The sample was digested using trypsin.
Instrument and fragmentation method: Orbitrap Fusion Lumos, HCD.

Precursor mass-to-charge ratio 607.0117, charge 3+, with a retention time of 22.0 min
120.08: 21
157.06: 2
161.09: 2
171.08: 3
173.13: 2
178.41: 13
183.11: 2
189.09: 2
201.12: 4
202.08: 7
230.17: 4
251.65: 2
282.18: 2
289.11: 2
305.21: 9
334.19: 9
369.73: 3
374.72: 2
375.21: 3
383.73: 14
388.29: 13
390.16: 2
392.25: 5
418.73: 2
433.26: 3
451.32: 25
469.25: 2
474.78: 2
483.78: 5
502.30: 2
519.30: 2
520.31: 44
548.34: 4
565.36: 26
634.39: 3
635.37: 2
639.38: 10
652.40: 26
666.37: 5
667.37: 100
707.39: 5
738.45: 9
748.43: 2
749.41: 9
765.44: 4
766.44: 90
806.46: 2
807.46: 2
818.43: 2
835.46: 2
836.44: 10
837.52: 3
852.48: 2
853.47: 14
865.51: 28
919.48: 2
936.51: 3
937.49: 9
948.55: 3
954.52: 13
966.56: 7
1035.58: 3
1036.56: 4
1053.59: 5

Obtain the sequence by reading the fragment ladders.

At charge 3+, a precursor m/z of 607.0117 gives a neutral mass of 1818.013 Da.

y ladder (C-terminus first), start = water + proton (19.018):
y1 451.32: +432.30 = K(+304.21)
y2 565.36: +114.04 = N
y3 652.40: +87.04 = S
y5 853.47: +201.07 = maybe N + S; order not shown
y6 954.52: +101.05 = T
Gap between the last y ion and the whole peptide (MH+): 864.50 = residues not identified by this step

The b series goes from the N-terminus, and its starting value is a proton (1.007):
b1 392.25: +391.24 = S with the terminal +304.21
b2 520.31: +128.06 = Q
b3 667.37: +147.06 = F
b4 766.44: +99.07 = V
b5 865.51: +99.07 = V
b6 966.56: +101.05 = T
b7 1053.59: +87.03 = S

b 1053.59 plus y 652.40 differs from the neutral mass plus two protons by 114.04 = N

The matching peptide is (+304.21)-SQFVVTSNSNK(+304.21); 1818.013 Da is its calculated mass.

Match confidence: 99%
Marked peaks: Imm-F at 120.08 | int(TS-CO) at 161.09 | int(TS-H2O) at 171.08 | int(VT-CO) at 173.13 | int(VT-H2O) at 183.11 | int(TS) at 189.09 | int(VT) at 201.12 | int(SN) at 202.08 | int(SNS) at 289.11 | cleaved tag at 305.21 | y4-H2O^2 at 374.72 | y4-NH3^2 at 375.21 | y4^2 at 383.73 | int(TSNS) at 390.16 | b1 at 392.25 | y5-NH3^2 at 418.73 | y1 at 451.32 | y6-NH3^2 at 469.25 | b2-H2O at 502.30 | b2 at 520.31 | y2-NH3 at 548.34 | y2 at 565.36 | y3-H2O at 634.39 | y3-NH3 at 635.37 | a3 at 639.38 | y3 at 652.40 | b3 at 667.37 | a4 at 738.45 | b4-H2O at 748.43 | b4-NH3 at 749.41 | b4 at 766.44 | y5-H2O at 835.46 | y5-NH3 at 836.44 | a5 at 837.52 | y5 at 853.47 | b5 at 865.51 | y6-H2O at 936.51 | y6-NH3 at 937.49 | b6-H2O at 948.55 | y6 at 954.52 | b6 at 966.56 | b7-H2O at 1035.58 | b7-NH3 at 1036.56 | b7 at 1053.59